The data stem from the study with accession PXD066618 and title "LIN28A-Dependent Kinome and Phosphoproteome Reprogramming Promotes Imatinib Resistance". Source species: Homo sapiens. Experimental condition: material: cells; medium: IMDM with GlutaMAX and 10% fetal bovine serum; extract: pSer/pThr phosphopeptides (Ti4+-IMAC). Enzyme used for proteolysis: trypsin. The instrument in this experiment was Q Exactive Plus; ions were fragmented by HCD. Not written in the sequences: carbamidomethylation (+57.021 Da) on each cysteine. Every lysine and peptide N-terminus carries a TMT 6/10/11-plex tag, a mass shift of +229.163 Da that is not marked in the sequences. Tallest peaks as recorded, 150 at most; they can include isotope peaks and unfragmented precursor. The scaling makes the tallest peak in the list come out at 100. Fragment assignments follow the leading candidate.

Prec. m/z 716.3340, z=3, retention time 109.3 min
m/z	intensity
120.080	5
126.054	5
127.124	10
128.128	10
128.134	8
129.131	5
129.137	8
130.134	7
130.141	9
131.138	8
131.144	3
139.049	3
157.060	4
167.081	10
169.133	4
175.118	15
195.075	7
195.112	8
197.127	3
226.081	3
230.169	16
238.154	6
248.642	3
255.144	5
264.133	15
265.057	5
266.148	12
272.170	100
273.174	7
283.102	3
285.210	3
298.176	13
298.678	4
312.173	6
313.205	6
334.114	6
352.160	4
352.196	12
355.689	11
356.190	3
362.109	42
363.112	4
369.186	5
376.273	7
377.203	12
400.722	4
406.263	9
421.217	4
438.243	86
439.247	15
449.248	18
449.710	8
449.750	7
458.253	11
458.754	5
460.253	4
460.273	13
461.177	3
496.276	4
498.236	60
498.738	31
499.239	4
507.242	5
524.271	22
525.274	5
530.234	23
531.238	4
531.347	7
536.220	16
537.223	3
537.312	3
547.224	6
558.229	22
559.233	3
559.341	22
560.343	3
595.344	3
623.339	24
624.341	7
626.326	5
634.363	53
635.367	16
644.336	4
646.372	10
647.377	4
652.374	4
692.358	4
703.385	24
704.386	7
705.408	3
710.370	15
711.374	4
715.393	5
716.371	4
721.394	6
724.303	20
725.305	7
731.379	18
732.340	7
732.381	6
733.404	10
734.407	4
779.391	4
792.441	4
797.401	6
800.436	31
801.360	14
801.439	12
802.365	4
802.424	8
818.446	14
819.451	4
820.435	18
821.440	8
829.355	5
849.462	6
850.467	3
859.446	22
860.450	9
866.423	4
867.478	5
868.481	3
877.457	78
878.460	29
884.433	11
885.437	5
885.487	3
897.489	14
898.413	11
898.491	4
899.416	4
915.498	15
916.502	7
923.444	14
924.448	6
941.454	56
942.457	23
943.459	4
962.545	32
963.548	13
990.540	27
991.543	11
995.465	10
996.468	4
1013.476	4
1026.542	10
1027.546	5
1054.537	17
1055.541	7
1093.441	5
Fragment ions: 272.170 (y2); 438.243 (y4-H3PO4); 877.457 (b7-CH4SO); 498.236 (y9-H3PO4++); 941.454 (b7); 634.363 (y6-H3PO4); 362.109 (int. PPS[+79.9663]); 498.738 (y9-H3PO4++ isotope); 878.460 (b7-CH4SO isotope); 990.540 (b8-CH4SO); 623.339 (b3); 942.457 (b7 isotope); 559.341 (b3-CH4SO); 524.271 (b2); 558.229 (int. PPS[+79.9663]PV); 820.435 (b6-CH4SO); 1054.537 (b8); 536.220 (y4); 230.169 (whole tag); 635.367 (y6-H3PO4 isotope); 710.370 (b4); 439.247 (y4-H3PO4 isotope); 175.118 (y1); 801.360 (y7-H3PO4); 923.444 (b7-H2O); 460.273 (b2-CH4SO); 377.203 (b1); 898.413 (y8-H3PO4); 884.433 (b6); 991.543 (b8-CH4SO isotope); 128.128 (reporter); 646.372 (b4-CH4SO); 1026.542 (a8); 995.465 (y9-H3PO4); 733.404 (b5-CH4SO); 127.124 (reporter); 130.141 (reporter); 131.138 (reporter); 449.710 (y8-H3PO4++); 128.134 (reporter); 821.440 (b6-CH4SO isotope); 195.112 (int. PP); 129.137 (reporter); 130.134 (reporter); 1055.541 (b8 isotope); 732.340 (y6); 624.341 (b3 isotope); 273.174 (y2 isotope); 797.401 (b5); 547.224 (y9++); 924.448 (b7-H2O isotope); 265.057 (int. PS[+79.9663]); 1027.546 (a8 isotope); 255.144 (y2-NH3); 525.274 (b2 isotope); 129.131 (reporter); 120.080 (imm(F)); 1093.441 (y9); 885.437 (b6 isotope); 866.423 (b6-H2O); 899.416 (y8-H3PO4 isotope); 943.459 (b7 2nd isotope); 802.365 (y7-H3PO4 isotope); 996.468 (y9-H3PO4 isotope); 711.374 (b4 isotope); 496.276 (a2); 692.358 (b4-H2O); 363.112 (int. PPS[+79.9663] isotope); 169.133 (int. PV-CO); 779.391 (b5-H2O); 647.377 (b4-CH4SO isotope); 734.407 (b5-CH4SO isotope); 499.239 (y9-H3PO4++ 2nd isotope); 560.343 (b3-CH4SO isotope); 595.344 (a3); 537.223 (y4 isotope); 131.144 (reporter); 559.233 (int. PPS[+79.9663]PV isotope); 461.177 (int. PS[+79.9663]PV); 197.127 (int. PV); 537.312 (y5-H3PO4)
Sequences that fit:
  M[+15.9949]FVSSSGLPPS[+79.9663]PVPS[+79.9663]PR (high)
Formula: C86[13C]4H146N21[15N]O32P2S
Precursor mass error: +1.3 ppm
Matched intensity: 67%
Bonds covered: 12 of 16
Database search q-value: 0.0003
Taxon: Homo sapiens
Precursor neutral mass: 2145.980 Da
Residues whose order the peaks leave open: P9-S11, P12-V13, P14-S15